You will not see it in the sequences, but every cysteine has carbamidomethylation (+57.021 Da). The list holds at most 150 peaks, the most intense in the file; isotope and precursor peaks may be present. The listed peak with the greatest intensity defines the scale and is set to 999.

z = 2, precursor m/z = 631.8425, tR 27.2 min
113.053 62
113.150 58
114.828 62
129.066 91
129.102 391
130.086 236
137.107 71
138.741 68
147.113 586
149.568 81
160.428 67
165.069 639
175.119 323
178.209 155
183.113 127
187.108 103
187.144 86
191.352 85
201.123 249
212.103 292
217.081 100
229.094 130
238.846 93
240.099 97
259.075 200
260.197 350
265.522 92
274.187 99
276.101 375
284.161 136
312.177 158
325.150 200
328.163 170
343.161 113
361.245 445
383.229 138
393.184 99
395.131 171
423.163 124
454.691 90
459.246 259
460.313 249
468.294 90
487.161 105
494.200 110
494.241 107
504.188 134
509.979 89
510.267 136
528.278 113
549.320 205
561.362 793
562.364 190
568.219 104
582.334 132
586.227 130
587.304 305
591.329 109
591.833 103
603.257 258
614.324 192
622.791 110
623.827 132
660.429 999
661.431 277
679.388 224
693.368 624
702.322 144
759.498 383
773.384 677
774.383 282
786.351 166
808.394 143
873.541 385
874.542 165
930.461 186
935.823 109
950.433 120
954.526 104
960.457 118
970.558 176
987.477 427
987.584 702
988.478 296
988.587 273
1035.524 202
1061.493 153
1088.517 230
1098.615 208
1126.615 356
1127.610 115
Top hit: M[Oxidation]QNNVVTVTIK [0.99]
Modified residues: oxidation on M1; Precursor mass error: +0.3 ppm; Intensity explained: 48%; Source protein: Candidate beta-glycosidase Glycoside hydrolase family 16 (Fjoh_3867, A5FD36); Protein positions: 228-238; Observed mass: 1261.670 Da
Fragment assignments: 129.102 -> y1-H2O; 130.086 -> y1-NH3; 147.113 -> y1; 183.113 -> int VT-H2O; 201.123 -> int VT; 212.103 -> b2-CH4SO; 229.094 -> int NN; 259.075 -> b2-NH3; 260.197 -> y2; 276.101 -> b2; 328.163 -> int NNV; 361.245 -> y3; 460.313 -> y4; 487.161 -> b4-NH3; 504.188 -> b4; 549.320 -> y10-H2O++; 561.362 -> y5; 562.364 -> y5 isotope; 586.227 -> b5-NH3; 603.257 -> b5; 660.429 -> y6; 661.431 -> y6 isotope; 702.322 -> b6; 759.498 -> y7; 786.351 -> b7-NH3; 873.541 -> y8; 874.542 -> y8 isotope; 970.558 -> y9-NH3; 987.584 -> y9; 988.587 -> y9 isotope; 1098.615 -> y10-NH3

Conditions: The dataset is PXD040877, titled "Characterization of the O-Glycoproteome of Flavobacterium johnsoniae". The sample material stems from Flavobacterium johnsoniae UW101. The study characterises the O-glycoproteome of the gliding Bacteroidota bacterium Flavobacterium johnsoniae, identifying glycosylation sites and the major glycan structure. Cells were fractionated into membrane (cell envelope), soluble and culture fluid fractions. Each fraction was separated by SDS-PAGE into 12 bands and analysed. Conditions of this sample: strain: UW101; extract: SDS-PAGE gel bands, trypsin digest. Peptides were produced with trypsin as the protease. The mass spectrometer used for acquisition was Orbitrap Fusion Lumos.